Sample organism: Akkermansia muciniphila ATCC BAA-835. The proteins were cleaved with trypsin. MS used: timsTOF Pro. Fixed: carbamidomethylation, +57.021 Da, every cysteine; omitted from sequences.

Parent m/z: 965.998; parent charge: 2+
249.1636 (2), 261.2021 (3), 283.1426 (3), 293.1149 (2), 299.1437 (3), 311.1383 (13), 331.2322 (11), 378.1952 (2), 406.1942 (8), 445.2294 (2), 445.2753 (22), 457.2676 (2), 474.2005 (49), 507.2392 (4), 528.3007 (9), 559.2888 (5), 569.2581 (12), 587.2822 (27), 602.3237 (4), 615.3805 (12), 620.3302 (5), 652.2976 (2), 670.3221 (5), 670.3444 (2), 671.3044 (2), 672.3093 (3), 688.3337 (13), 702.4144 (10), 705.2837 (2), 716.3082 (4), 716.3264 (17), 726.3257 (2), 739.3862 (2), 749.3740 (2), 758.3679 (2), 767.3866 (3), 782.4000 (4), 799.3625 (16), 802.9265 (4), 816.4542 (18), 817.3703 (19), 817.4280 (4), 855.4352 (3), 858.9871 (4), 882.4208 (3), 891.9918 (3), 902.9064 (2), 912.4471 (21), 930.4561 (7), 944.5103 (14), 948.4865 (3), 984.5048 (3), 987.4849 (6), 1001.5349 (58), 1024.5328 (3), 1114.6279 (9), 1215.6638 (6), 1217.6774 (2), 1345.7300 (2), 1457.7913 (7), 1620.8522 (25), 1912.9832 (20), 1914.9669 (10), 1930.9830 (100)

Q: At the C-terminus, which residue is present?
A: Lysine, symbol K.

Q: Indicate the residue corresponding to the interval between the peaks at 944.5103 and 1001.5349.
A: The observed gap, 57.0246, agrees with the residue mass of glycine (G), 57.0215.

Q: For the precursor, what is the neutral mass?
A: Applying (m/z − 1.00728) × 2 yields 1929.981 Da.

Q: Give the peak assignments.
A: 1930.98 -> parent, 1001.53 -> y10, 474.20 -> b3, 587.28 -> b4, 1620.85 -> y15, 445.28 -> y4, 912.45 -> b7-18, 817.37 -> b6, 816.45 -> y8, 716.33 -> b5, 799.36 -> b6-18, 944.51 -> y9, 311.14 -> b2, 688.33 -> a5, 615.38 -> y6, 569.26 -> int(YYLE), 331.23 -> y3, 702.41 -> y7, 406.19 -> int(YLE), 930.46 -> b7, 1457.79 -> y14, 987.48 -> b8, 1215.66 -> y12, 559.29 -> a4, 507.24 -> int(YLET), 984.50 -> y10-17, 283.14 -> a2, 457.27 -> int(LETL)

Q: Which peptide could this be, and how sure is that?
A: FYYLETLGQNSGINAIK
P(correct): 99%
Also possible: -